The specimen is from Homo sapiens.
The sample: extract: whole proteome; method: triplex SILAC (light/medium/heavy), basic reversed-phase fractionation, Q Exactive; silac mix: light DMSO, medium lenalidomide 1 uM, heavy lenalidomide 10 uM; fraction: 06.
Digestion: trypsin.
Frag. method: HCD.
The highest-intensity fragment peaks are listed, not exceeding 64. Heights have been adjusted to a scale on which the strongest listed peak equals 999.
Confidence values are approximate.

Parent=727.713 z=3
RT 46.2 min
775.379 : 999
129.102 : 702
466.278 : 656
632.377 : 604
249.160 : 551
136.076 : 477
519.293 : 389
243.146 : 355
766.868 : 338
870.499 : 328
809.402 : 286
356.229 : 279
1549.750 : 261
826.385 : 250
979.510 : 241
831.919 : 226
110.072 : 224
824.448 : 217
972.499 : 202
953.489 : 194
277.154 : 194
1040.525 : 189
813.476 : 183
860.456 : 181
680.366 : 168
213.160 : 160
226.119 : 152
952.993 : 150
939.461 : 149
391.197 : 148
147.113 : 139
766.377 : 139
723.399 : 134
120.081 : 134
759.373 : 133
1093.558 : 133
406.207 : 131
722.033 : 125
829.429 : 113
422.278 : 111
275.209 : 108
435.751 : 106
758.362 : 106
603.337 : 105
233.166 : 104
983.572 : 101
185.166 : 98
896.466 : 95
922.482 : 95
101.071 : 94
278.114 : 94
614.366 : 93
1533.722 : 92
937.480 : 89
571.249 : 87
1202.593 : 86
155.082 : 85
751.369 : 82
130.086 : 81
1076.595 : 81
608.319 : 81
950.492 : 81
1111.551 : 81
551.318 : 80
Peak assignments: 147.113 -> y1 +K; 275.209 -> y2 +K; 422.278 -> y3 +F; 551.318 -> y4 +E; 680.366 -> y5 +E; 809.402 -> y6 +E; 922.482 -> y7 +L; 979.510 -> y8 +G; 1093.558 -> y9 +N; 1549.750 -> y14; 775.379 -> y14++; 831.919 -> y15++ +I; 952.993 -> y17++ +NK; 277.154 -> b2 +IY; 391.197 -> b3 +N; 519.293 -> b4 +K; 632.377 -> b5 +I; 129.102 -> y1-H2O; 130.086 -> y1-NH3; 766.377 -> y14-H2O++; 766.868 -> y14-NH3++; 614.366 -> b5-H2O; 249.160 -> a2; 722.033 -> precursor-NH3+++; 155.082 -> internal PG; 243.146 -> internal NK; 278.114 -> internal YN; 356.229 -> internal NKI; 406.207 -> internal YNK; 571.249 -> internal PGTSNN; 120.081 -> Imm-F; 136.076 -> Imm-Y; 953.489 -> y17++ isotope
Likeliest peptide: IYNKIPGTSNNGLEEEFKK
Match confidence: 0.99
Molecular formula: C97H153N25O32 | Explained intensity: 63% | Backbone bonds with an ion: 13 of 18 | Protein match: Receptor-type tyrosine-protein phosphatase alpha (PTPRA, P18433) | Residues: 521-539 | Precursor neutral mass: 2180.117 Da